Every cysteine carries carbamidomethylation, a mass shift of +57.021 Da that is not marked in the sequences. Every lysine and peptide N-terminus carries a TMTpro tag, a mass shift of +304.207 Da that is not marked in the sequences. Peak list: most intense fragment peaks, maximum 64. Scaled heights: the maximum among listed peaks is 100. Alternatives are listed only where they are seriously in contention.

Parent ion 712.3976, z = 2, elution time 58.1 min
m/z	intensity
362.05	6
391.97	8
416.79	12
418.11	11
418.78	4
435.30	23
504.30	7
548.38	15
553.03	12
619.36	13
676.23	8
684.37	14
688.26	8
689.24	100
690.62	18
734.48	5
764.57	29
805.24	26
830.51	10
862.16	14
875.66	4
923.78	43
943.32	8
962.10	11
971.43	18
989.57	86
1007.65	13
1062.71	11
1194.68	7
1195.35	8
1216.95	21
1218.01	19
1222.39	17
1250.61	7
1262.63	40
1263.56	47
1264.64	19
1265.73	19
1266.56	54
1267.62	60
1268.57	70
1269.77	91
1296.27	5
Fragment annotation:
* 435.30 = y3+ +PYR
* 548.38 = y4+ +L
* 619.36 = y5+ +A
* 734.48 = y6+ +S[Formyl]
* 1062.71 = y9+ +LSQ
* 362.05 = b1+ +G
* 690.62 = b4+ +LSQ
* 805.24 = b5+ +S[Formyl]
* 989.57 = b7+ +AL
* 418.11 = y3-NH3+
* 971.43 = b7-H2O+
Assignment: GLSQS[Formyl]ALPYR, probable, 90%
Modifications: formylation on S5; Molecular formula: C57[13C]7H103N15[15N]2O19; Matched intensity: 23%; Backbone bonds with an ion: 5 of 9; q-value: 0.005; Protein's organism: Mus musculus; Order not fixed by the main ion series: L2-Q4, P8-R10

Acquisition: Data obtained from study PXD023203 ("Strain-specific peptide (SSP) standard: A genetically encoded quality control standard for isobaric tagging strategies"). Material from Mus musculus was analysed. Experimental condition: material: liver; mixed channels: liver from 8 mouse strains (129S1/SvImJ, A/J, C57BL/6J, CAST/EiJ, NOD/ShiLtJ, NZO/HlLtJ, PWK/PhJ, WSB/EiJ). Cleaved with trypsin. How were the spectra acquired? On Orbitrap Eclipse, using CID. Fragments were measured at unit resolution, so match them within 0.5 m/z.